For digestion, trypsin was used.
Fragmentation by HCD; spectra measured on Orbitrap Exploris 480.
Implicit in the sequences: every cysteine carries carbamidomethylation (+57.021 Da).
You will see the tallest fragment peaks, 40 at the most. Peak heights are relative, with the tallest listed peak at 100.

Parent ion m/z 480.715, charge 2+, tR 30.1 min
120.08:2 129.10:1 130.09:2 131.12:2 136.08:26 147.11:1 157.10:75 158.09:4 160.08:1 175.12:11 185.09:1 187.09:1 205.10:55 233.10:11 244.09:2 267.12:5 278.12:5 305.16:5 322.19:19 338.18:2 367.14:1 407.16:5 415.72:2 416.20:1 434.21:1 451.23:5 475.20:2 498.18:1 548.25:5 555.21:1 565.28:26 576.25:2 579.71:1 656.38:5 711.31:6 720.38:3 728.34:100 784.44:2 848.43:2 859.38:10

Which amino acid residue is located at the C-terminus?
R (arginine).

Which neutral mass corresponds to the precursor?
First m/z − 1.00728, then × 2: 959.415 Da.

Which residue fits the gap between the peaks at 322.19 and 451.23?
The residue matching the gap of 129.04 is glutamate (E), residue mass 129.04.

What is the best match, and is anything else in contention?
TMYNEFR
Match confidence: 99%

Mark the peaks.
mz,ion
120.08,immonium F
136.08,immonium Y
158.09,y1-NH3
175.12,y1
205.10,a2
233.10,b2
244.09,internal NE
278.12,internal YN
305.16,y2-NH3
322.19,y2
407.16,internal YNE
434.21,y3-NH3
451.23,y3
548.25,y4-NH3
565.28,y4
711.31,y5-NH3
728.34,y5
859.38,y6

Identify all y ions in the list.
y1, y2, y3, y4, y5 and y6.

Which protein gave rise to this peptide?
La-related protein 1-like (LOC113508673, A0A7E5X2W4), residues 1086 to 1092.

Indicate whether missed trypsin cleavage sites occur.
No site was missed.

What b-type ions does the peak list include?
b2.